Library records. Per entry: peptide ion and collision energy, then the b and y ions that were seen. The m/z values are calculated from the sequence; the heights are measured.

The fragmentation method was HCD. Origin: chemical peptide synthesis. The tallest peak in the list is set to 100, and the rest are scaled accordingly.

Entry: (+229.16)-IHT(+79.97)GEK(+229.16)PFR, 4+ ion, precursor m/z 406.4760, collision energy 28
175.12 | 16 y1; 210.12 | 5 y3²⁺;
240.66 | 41 b2²⁺; 322.19 | 2 y2;
331.17 | 4 b3²⁺; 343.25 | 55 b1;
388.75 | 36 y4²⁺; 402.22 | 16 b6³⁺;
419.24 | 27 y3; 424.20 | 5 b5²⁺;
427.55 | 4 y8³⁺; 453.27 | 21 y5²⁺;
480.31 | 33 b2; 481.78 | 100 y6²⁺

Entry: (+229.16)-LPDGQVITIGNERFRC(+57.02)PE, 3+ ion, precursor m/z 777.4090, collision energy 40
148.06 | 2 y1; 245.11 | 25 y2;
343.25 | 100 b1; 405.14 | 9 y3;
432.71 | 7 y6²⁺; 440.31 | 2 b2;
497.23 | 24 y7²⁺; 555.33 | 33 b3;
561.24 | 7 y4; 582.76 | 2 y9²⁺;
612.36 | 15 b4; 639.31 | 2 y10²⁺;
689.83 | 3 y11²⁺; 708.31 | 8 y5;
740.41 | 58 b5; 746.37 | 2 y12²⁺;
795.91 | 3 y13²⁺; 839.48 | 23 b6;
864.41 | 3 y6; 888.45 | 18 y15²⁺;
952.57 | 3 b7; 994.49 | 9 y17²⁺;
1053.61 | 2 b8; 1164.52 | 2 y9;
1378.65 | 1 y11

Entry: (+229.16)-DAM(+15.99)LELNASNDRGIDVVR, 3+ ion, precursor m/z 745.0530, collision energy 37
175.12 | 86 y1; 274.19 | 7 y2;
345.20 | 31 b1; 373.26 | 100 y3;
407.75 | 57 y7²⁺; 416.23 | 19 b2;
465.26 | 7 y8²⁺; 488.28 | 10 y4;
522.28 | 2 y9²⁺; 563.27 | 14 b3;
565.80 | 5 y10²⁺; 601.32 | 7 y11²⁺;
658.39 | 21 y6; 676.35 | 33 b4;
714.88 | 24 y13²⁺; 779.40 | 7 y14²⁺;
805.40 | 17 b5; 814.49 | 5 y7;
835.94 | 10 y15²⁺; 918.48 | 5 b6;
929.52 | 5 y8; 930.95 | 19 b15²⁺;
944.98 | 5 y17²⁺; 980.49 | 40 b16²⁺;
1030.02 | 5 b17²⁺

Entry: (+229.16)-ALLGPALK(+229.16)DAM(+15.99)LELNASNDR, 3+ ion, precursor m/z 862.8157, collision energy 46
175.12 | 58 y1; 290.15 | 14 y2;
301.21 | 100 b1; 404.19 | 6 y3;
414.29 | 79 b2; 491.22 | 6 y4;
527.38 | 30 b3; 562.26 | 6 y5;
584.40 | 29 b4; 611.92 | 4 b8²⁺;
669.43 | 15 b9²⁺; 676.30 | 4 y6;
704.95 | 8 b10²⁺; 752.49 | 12 b6;
778.47 | 1 b11²⁺; 789.38 | 11 y7;
865.57 | 3 b7; 918.43 | 4 y8;
1031.51 | 4 y9

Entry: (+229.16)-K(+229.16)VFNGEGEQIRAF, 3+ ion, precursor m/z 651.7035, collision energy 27
166.09 | 60 y1; 237.12 | 20 y2;
294.22 | 40 b1²⁺; 343.75 | 70 b2²⁺;
393.22 | 10 y3; 417.29 | 80 b3²⁺;
474.31 | 60 b4²⁺; 502.82 | 20 b5²⁺;
567.34 | 90 b6²⁺; 595.85 | 20 b7²⁺;
634.37 | 40 y5; 660.37 | 100 b8²⁺;
724.40 | 90 b9²⁺; 780.94 | 20 b10²⁺;
820.43 | 40 y7; 1006.50 | 20 y9;
1120.54 | 20 y10

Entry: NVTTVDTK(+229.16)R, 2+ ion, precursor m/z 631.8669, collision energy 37
175.12 | 100 y1; 214.12 | 49 b2;
315.17 | 11 b3; 474.79 | 14 y6²⁺;
525.31 | 30 y7²⁺; 574.85 | 15 y8²⁺;
633.42 | 26 y3; 748.45 | 22 y4;
847.52 | 18 y5; 948.57 | 37 y6;
1049.62 | 70 y7

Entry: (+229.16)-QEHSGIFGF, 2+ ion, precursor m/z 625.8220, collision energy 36
166.09 | 12 y1; 223.11 | 10 y2;
356.18 | 32 b4²⁺; 358.23 | 7 b1;
370.18 | 4 y3; 384.70 | 100 b5²⁺;
441.24 | 18 b6²⁺; 487.27 | 26 b2;
514.77 | 2 b7²⁺; 543.28 | 3 b8²⁺;
624.33 | 22 b3; 711.36 | 12 b4;
768.38 | 42 b5; 881.47 | 12 b6;
1028.54 | 2 b7

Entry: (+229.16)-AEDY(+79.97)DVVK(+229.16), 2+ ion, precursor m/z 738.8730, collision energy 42
301.21 | 38 b1; 376.28 | 100 y1;
430.25 | 29 b2; 475.34 | 38 y2;
545.28 | 66 b3; 574.41 | 39 y3;
689.44 | 9 y4; 788.31 | 7 b4;
903.33 | 69 b5; 932.47 | 8 y5;
1002.40 | 22 b6; 1047.50 | 4 y6;
1101.47 | 11 b7

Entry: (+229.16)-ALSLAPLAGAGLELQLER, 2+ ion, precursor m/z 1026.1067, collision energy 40
175.12 | 30 y1; 301.21 | 67 b1;
304.16 | 4 y2; 414.29 | 46 b2;
417.25 | 5 y3; 501.32 | 100 b3;
545.30 | 5 y4; 614.41 | 62 b4;
658.39 | 24 y5; 685.44 | 63 b5;
782.50 | 3 b6; 787.43 | 4 y6;
895.58 | 8 b7; 900.51 | 2 y7;
957.54 | 7 y8; 966.62 | 5 b8;
1023.64 | 3 b9; 1028.57 | 6 y9;
1085.59 | 15 y10; 1094.68 | 4 b10;
1151.70 | 5 b11; 1156.63 | 15 y11;
1264.78 | 1 b12; 1269.72 | 8 y12;
1366.77 | 77 y13; 1393.83 | 2 b13;
1437.81 | 27 y14; 1550.89 | 11 y15;
1637.92 | 18 y16; 1751.01 | 7 y17

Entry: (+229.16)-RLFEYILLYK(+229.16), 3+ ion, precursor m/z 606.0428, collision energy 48
193.64 | 13 b1²⁺; 323.72 | 11 b3²⁺;
376.28 | 80 y1; 386.27 | 13 b1;
388.24 | 100 b4²⁺; 469.77 | 36 b5²⁺;
526.31 | 16 b6²⁺; 539.34 | 82 y2;
646.42 | 6 b3; 652.42 | 31 y3;
765.51 | 13 y4; 775.47 | 47 b4;
938.53 | 28 b5; 1051.61 | 10 b6